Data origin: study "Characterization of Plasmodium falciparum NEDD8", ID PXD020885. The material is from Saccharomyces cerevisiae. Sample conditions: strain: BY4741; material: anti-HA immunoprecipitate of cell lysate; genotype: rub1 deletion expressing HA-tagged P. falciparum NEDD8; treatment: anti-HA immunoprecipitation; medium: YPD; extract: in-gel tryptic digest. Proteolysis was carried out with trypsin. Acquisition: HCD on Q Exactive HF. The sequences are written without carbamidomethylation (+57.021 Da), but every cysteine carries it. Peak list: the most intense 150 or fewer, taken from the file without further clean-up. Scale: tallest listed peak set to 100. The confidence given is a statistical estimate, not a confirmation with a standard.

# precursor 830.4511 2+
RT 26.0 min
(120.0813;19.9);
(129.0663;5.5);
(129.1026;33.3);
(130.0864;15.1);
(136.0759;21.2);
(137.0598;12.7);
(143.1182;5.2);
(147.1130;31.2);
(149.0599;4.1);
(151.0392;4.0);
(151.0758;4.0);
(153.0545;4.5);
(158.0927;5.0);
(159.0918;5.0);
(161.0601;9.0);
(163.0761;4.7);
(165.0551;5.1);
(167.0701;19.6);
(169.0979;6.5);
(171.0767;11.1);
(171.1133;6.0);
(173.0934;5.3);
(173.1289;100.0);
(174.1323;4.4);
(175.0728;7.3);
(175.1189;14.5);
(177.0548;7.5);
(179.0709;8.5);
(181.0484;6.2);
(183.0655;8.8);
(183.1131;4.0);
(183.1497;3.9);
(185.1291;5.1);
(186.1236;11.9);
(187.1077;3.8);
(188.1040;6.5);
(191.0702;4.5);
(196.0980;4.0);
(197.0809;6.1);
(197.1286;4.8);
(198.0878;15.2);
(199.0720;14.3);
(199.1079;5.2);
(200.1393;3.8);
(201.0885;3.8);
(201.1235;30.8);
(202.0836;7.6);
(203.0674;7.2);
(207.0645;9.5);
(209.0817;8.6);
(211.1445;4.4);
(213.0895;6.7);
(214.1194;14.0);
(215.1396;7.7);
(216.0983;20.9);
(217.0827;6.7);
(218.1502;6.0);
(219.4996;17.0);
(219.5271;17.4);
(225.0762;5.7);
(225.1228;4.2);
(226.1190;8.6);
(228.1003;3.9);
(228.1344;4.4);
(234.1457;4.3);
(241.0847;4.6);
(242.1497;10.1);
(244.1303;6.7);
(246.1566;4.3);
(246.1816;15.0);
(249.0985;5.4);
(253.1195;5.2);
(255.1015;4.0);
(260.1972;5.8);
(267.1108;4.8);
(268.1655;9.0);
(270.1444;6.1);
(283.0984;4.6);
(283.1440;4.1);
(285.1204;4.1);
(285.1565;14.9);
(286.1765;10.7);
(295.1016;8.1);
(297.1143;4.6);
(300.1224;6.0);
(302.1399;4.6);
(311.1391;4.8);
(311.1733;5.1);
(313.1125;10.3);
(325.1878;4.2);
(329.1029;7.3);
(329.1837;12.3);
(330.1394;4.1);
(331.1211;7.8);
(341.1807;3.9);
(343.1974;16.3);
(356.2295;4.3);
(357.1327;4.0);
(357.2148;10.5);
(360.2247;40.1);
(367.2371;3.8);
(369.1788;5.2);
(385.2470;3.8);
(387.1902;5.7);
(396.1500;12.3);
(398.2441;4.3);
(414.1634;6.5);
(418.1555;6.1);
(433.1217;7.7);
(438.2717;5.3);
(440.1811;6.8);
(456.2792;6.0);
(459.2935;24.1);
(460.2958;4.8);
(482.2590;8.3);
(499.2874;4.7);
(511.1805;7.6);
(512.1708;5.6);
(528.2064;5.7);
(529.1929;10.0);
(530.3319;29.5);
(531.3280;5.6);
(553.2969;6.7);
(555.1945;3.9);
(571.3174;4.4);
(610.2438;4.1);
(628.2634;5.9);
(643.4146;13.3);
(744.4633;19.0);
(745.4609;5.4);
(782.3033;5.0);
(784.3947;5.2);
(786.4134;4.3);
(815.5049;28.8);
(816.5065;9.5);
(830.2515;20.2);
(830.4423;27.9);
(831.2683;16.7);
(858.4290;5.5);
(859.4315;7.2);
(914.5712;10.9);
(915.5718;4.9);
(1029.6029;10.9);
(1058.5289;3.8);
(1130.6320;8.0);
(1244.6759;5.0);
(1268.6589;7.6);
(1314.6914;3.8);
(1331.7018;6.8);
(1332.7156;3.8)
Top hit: SLQSNTDVATLAVNVK
Posterior probability: 0.99
PTMs: none
Error: +2.2 ppm
Precursor neutral mass: 1658.888 Da
Fragment assignments:
- 129.10: y1-H2O
- 130.09: y1-NH3
- 147.11: y1
- 173.13: a2
- 174.13: a2 isotope
- 183.11: b2-H2O
- 201.12: b2
- 246.18: y2
- 268.17: internal-ATL-H2O
- 285.16: internal-AVN
- 286.18: internal-ATL
- 311.17: b3-H2O
- 329.18: b3
- 330.14: internal-QSN
- 343.20: y3-NH3
- 357.21: internal-ATLA
- 360.22: y3
- 385.25: internal-VATL
- 387.19: internal-TDVA
- 418.16: internal-SNTD
- 459.29: y4
- 460.30: y4 isotope
- 530.33: y5
- 643.41: y6
- 744.46: y7
- 745.46: y7 isotope
- 815.50: y8
- 816.51: y8 isotope
- 914.57: y9
- 915.57: y9 isotope
- 1029.60: y10
- 1130.63: y11
- 1244.68: y12
- 1314.69: y13-NH3
- 1331.70: y13
- 1332.72: y13 isotope